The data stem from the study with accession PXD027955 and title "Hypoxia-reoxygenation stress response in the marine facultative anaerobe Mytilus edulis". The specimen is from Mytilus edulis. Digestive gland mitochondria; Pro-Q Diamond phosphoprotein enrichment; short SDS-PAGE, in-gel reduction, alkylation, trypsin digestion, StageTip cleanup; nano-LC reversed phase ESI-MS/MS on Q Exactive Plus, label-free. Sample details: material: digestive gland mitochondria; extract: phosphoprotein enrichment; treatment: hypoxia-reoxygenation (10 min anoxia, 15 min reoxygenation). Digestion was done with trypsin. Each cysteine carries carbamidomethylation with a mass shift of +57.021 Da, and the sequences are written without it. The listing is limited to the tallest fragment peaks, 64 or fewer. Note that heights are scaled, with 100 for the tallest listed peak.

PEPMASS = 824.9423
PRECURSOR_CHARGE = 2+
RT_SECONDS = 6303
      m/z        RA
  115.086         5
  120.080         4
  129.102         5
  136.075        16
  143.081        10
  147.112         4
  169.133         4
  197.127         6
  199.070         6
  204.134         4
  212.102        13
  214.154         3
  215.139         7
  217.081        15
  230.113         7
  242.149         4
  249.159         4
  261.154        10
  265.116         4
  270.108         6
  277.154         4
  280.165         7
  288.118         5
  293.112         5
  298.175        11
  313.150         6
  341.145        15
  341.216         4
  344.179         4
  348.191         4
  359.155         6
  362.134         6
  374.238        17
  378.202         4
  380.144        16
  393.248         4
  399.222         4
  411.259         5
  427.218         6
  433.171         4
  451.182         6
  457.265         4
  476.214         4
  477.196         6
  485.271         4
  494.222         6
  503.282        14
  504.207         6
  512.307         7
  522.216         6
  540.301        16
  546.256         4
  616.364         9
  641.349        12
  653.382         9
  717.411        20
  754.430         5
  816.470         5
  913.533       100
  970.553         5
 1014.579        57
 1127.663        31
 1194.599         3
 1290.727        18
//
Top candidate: AASEYLTPVTLELGGK
Confidence in the match: very high, 99%
Mods: none; Elemental formula: C74H121N17O25; Calculated mass: 1647.8720 Da; Precursor error: -1.2 ppm; Intensity explained: 86%; Observed mass: 1647.870 Da
Fragment matches:
| m/z | ion |
|---|---|
| 115.086 | a2 |
| 129.102 | y1-H2O |
| 136.075 | imm Y |
| 143.081 | b2 |
| 147.112 | y1 |
| 169.133 | internal-PV-CO |
| 197.127 | internal-PV |
| 199.070 | internal-SE-H2O |
| 204.134 | y2 |
| 212.102 | b3-H2O |
| 215.139 | internal-LT |
| 217.081 | internal-SE |
| 230.113 | b3 |
| 249.159 | internal-YL-CO |
| 261.154 | y3 |
| 265.116 | internal-EY-CO |
| 270.108 | internal-ASE-H2O |
| 277.154 | internal-YL |
| 280.165 | internal-TPV-H2O |
| 288.118 | internal-ASE |
| 293.112 | internal-EY |
| 298.175 | internal-TPV |
| 341.145 | b4-H2O |
| 344.179 | internal-TLE |
| 359.155 | b4 |
| 362.134 | internal-SEY-H2O |
| 374.238 | y4 |
| 378.202 | internal-YLT |
| 380.144 | internal-SEY |
| 399.222 | internal-TPVT |
| 411.259 | internal-LTPV |
| 451.182 | internal-ASEY |
| 457.265 | y9^2 |
| 485.271 | y5-H2O |
| 494.222 | a5 |
| 503.282 | y5 |
| 504.207 | b5-H2O |
| 522.216 | b5 |
| 540.301 | internal-PVTLE |
| 616.364 | y6 |
| 653.382 | internal-PVTLEL |
| 717.411 | y7 |
| 913.533 | y9 |
| 1014.579 | y10 |
| 1127.663 | y11 |
| 1290.727 | y12 |